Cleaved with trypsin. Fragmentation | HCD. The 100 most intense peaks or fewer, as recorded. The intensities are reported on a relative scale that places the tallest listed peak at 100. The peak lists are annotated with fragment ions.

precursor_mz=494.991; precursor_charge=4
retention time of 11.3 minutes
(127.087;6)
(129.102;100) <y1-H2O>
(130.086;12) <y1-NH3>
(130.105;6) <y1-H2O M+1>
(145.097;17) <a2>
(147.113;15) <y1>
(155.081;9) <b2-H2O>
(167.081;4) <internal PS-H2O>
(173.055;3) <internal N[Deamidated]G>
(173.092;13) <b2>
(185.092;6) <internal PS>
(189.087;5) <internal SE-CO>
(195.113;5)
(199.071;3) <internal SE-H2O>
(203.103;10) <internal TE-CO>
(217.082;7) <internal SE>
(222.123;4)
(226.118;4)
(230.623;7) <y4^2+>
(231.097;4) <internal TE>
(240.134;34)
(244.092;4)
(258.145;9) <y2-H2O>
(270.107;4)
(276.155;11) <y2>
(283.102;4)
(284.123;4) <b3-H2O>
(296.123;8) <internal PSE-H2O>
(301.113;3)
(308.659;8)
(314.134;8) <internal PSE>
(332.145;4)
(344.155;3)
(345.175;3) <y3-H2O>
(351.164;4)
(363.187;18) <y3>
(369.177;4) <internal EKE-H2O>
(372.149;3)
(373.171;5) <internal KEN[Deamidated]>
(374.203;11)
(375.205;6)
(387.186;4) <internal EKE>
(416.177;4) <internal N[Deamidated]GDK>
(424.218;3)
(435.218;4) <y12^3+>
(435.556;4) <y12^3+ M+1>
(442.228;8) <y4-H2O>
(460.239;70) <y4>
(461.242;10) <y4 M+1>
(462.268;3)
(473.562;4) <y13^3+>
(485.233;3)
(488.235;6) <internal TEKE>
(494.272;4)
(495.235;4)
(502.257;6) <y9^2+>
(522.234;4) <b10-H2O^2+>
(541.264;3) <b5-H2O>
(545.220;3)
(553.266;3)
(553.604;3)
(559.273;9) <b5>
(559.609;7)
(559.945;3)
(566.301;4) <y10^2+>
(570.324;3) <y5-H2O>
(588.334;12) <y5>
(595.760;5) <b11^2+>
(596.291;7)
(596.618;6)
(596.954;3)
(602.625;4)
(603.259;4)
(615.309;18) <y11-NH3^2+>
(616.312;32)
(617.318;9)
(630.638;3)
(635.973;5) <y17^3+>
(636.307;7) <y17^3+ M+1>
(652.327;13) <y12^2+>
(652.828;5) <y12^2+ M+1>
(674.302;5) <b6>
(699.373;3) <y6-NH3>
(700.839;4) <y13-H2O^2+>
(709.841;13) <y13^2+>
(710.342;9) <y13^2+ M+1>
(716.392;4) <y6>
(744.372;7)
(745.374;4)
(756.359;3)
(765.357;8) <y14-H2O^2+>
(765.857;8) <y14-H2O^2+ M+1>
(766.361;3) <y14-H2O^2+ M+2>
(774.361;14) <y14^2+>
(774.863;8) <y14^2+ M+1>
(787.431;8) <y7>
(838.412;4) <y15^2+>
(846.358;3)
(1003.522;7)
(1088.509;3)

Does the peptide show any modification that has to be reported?
Yes. Reportable: deamidation on N6.

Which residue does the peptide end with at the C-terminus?
Lysine (K)

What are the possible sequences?
1. ATEKEN[Deamidated]GDKSEAQKPSEK (confidence 99%)

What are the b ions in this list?
b2, b5, b6 and b11.